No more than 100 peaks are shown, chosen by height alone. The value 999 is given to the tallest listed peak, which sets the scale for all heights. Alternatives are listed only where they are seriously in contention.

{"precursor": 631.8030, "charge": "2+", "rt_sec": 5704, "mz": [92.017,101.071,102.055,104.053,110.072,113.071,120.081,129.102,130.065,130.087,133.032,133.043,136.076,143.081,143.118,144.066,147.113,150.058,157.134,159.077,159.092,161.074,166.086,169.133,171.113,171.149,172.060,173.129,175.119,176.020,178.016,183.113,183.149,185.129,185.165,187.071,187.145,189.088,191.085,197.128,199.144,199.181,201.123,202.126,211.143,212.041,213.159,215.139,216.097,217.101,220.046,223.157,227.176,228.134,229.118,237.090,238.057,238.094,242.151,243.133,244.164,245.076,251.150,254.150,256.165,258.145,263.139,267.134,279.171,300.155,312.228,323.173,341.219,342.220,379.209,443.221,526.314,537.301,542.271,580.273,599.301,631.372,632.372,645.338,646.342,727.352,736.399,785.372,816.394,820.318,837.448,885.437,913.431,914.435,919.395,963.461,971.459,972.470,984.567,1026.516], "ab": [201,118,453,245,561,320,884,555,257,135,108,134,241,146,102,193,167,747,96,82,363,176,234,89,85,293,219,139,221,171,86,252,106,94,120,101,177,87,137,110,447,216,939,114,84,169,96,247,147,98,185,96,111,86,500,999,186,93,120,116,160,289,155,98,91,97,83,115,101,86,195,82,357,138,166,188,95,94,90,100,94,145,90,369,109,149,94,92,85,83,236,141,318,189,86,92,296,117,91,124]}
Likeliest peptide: LQHYGAGWLSM
Probability: 99%
Calculated mass: 1261.5914 Da | Mass error: +0.1 ppm | Explained intensity: 24% | Species: Nematostella vectensis | Measured neutral mass: 1261.591 Da | Termini: one end was not made by the enzyme
Fragment matches:
237.090,y2
150.058,y1
110.072,immonium H
159.092,immonium W
913.431,b8
104.053,immonium M
136.076,immonium Y
914.435,b8 iso1
379.209,b3
727.352,b7
885.437,a8
1026.516,b9
242.151,b2
101.071,immonium Q
238.094,y2 iso1
542.271,b4

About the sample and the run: Biological source: Nematostella vectensis. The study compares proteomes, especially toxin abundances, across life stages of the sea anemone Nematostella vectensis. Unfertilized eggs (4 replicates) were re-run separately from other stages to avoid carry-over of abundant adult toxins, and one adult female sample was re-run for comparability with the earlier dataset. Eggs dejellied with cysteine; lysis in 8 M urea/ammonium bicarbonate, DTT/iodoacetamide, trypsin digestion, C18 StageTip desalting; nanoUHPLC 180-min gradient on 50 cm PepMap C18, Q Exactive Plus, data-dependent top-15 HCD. The proteins had been digested by trypsin. The fragmentation method was HCD.